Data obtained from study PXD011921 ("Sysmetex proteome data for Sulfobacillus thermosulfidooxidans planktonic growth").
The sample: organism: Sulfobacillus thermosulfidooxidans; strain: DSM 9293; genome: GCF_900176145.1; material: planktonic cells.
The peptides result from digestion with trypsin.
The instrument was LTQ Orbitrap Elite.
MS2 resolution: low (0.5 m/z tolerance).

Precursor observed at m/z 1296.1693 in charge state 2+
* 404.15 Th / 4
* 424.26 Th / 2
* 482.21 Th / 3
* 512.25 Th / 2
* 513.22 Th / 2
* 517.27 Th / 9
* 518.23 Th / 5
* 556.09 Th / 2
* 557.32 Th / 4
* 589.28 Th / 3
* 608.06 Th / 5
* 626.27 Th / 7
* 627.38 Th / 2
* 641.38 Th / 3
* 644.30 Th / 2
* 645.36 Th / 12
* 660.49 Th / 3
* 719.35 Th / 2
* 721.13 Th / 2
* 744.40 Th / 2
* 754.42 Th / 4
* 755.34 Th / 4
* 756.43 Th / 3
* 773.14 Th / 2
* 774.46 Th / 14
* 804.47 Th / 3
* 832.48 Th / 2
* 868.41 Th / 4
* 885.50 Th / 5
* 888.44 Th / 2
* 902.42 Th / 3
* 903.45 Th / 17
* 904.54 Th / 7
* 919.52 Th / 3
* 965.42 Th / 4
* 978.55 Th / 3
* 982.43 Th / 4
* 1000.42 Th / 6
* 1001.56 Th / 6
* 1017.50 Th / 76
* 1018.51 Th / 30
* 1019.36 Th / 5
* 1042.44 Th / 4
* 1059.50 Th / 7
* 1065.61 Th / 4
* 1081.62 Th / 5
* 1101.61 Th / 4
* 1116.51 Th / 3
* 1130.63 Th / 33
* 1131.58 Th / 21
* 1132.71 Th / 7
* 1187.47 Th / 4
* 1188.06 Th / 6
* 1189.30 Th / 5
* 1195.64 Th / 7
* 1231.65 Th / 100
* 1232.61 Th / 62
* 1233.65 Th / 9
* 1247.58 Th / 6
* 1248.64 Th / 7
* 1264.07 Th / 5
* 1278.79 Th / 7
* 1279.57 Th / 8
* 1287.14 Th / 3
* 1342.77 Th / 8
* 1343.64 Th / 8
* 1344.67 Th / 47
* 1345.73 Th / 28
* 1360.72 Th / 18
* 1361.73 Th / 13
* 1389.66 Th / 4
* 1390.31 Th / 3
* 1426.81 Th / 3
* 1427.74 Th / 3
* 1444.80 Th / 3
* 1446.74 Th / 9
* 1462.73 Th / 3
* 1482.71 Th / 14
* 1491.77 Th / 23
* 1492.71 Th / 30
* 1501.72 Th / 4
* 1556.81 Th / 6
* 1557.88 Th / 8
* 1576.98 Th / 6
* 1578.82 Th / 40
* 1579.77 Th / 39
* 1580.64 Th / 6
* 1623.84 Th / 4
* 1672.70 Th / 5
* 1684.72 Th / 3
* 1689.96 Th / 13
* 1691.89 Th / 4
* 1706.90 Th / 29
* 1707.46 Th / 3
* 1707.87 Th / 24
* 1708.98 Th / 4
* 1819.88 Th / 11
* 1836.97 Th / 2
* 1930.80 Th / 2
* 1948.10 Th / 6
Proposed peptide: IQSLDSQLQSFITLNEEGALASAR
Estimated confidence: 99%
Mods: none; Formula: C111H183N31O40; Mass error: +0.1 ppm; Backbone bonds with an ion: 15 of 23; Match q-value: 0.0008
Peak labels:
- y4, 404.15
- b4-18, 424.26
- y5, 517.27
- b5, 557.32
- b6-18, 626.27
- b6, 644.30
- y7, 645.36
- a7, 744.40
- b7-18, 754.42
- y8, 774.46
- b8-17, 868.41
- b8, 885.50
- y9, 903.45
- y9+i, 904.54
- y10-17, 1000.42
- y10, 1017.50
- y10+i, 1018.51
- y11, 1130.63
- y11+i, 1131.58
- y12, 1231.65
- y12+i, 1232.61
- b11, 1247.58
- p-18^2, 1287.14
- b12-18, 1342.77
- b12-17, 1343.64
- y13, 1344.67
- y13+i, 1345.73
- b12, 1360.72
- b12+i, 1361.73
- b13-17, 1444.80
- y14, 1491.77
- b14-18, 1556.81
- b14-17, 1557.88
- y15, 1578.82
- y15+i, 1579.77
- y16, 1706.90
- y17, 1819.88
- y18, 1948.10